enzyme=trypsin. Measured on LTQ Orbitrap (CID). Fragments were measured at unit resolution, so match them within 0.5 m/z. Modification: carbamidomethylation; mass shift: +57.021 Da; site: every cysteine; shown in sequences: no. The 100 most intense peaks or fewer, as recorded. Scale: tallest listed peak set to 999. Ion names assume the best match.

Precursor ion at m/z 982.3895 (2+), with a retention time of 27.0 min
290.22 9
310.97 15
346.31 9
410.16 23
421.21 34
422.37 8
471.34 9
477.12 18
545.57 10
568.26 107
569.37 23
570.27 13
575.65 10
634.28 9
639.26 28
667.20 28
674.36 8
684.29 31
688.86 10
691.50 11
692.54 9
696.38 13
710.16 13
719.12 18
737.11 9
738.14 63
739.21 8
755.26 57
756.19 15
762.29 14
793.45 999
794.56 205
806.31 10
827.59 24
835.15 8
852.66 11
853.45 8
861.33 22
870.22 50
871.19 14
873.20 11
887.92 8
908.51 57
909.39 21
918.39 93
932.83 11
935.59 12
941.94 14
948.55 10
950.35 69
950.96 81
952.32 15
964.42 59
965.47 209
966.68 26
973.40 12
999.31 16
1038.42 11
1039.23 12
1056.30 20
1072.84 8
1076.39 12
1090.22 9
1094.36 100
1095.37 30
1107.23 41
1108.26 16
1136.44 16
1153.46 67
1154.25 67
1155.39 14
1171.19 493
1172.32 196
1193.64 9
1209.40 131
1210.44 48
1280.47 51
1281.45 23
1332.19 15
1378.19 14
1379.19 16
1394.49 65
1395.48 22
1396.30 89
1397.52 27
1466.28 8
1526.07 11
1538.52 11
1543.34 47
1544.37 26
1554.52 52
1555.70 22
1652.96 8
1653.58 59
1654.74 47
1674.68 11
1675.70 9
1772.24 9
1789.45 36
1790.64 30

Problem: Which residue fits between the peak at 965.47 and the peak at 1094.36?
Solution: The two peaks differ by 128.89; this matches glutamate (E), residue mass 129.04.

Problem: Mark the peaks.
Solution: y3 +MDR (421.21); y4 +F (568.26); y5 +A (639.26); y7 +PG (793.45); y9 +GD (965.47); y10 +E (1094.36); y11 +D (1209.40); y12 +A (1280.47); y13 +N (1394.49); y14 +C (1554.52); y15 +V (1653.58); b3 +YM[Oxidation]V (410.16); b5 +CN (684.29); b6 +A (755.26); b7 +D (870.22); b10 +EGD (1171.19); b13 +PGA (1396.30); b16 +FMD (1789.45); b5-17 (667.20); b6-17 (738.14); b10-18 (1153.46); y3 M+1 (422.37); y4 M+1 (569.37); b6-17 M+1 (739.21); b6 M+1 (756.19); y7 M+1 (794.56); b7 M+1 (871.19); y10 M+1 (1095.37); b10 M+1 (1172.32); y11 M+1 (1210.44); y12 M+1 (1281.45); y13 M+1 (1395.48); y14 M+1 (1555.70); y15 M+1 (1654.74); b16 M+1 (1790.64)

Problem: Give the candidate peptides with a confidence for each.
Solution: YM[Oxidation]VCNADEGDPGAFMDR
Assignment confidence: high, 99%

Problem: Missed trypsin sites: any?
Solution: It has none.